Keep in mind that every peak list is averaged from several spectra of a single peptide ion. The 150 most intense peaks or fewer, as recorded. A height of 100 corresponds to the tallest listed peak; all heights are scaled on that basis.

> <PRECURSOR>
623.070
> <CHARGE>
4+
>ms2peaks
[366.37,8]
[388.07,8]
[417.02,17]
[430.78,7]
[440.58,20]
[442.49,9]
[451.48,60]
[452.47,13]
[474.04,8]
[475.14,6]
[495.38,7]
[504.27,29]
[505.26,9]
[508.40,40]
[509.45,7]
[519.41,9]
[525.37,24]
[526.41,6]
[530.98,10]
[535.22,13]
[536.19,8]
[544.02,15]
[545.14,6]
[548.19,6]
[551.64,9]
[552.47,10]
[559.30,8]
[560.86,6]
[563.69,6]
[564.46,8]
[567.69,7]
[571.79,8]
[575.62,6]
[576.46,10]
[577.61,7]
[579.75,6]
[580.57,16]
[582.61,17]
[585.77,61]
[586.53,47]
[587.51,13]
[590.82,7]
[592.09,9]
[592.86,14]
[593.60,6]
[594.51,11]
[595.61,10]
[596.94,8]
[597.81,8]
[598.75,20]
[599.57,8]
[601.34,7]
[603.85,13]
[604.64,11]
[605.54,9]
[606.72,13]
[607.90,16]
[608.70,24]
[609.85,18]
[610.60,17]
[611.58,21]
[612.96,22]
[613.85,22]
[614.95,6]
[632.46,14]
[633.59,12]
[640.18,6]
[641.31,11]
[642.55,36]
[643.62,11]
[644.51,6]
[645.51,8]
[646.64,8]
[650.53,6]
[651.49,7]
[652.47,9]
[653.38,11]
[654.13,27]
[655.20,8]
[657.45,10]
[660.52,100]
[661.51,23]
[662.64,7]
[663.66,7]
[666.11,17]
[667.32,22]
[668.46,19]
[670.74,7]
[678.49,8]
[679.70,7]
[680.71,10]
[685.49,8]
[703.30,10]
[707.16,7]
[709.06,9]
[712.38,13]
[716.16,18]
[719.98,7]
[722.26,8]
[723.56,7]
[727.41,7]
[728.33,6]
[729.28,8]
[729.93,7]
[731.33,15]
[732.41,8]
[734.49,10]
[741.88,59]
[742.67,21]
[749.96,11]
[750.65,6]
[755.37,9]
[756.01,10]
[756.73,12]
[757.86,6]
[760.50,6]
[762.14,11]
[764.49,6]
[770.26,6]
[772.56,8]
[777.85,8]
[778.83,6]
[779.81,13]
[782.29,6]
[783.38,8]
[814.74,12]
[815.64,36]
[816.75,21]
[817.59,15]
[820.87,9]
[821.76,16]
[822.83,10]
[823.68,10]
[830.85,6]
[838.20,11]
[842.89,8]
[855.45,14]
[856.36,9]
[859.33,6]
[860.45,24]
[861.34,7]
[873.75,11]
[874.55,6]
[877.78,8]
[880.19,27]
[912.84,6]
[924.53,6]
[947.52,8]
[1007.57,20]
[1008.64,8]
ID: (itraq8)-DVLVEFYAPWC(cam)GHC(cam)K(itraq8)
Chance of being right: 0.99
Mods: an iTRAQ 8-plex tag on the N-terminus, carbamidomethylation on C11, carbamidomethylation on C14 and an iTRAQ 8-plex tag on K15
Formula: C100[13C]14H169N27[15N]2O29S2
Matched intensity: 22%
From protein: Protein disulfide-isomerase like 2-1 (PDIL2-1, O22263)
Location: 161-175
Protein's organism: Arabidopsis thaliana
Stretches of unproven order: D1-V2, A8-C14
Fragment ions:
- 451.48: y1
- 452.47: y1 isotope
- 519.41: b2
- 585.77: b7++
- 632.46: b3
- 660.52: y8++
- 741.88: y9++
- 815.64: y10++
- 860.45: b5
- 861.34: b5 isotope
- 880.19: y11++
- 1007.57: b6
- 1008.64: b6 isotope

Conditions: Species of origin: Arabidopsis thaliana. For these spectra the fragmentation method was CID. Fragment m/z values are accurate only to about 0.5.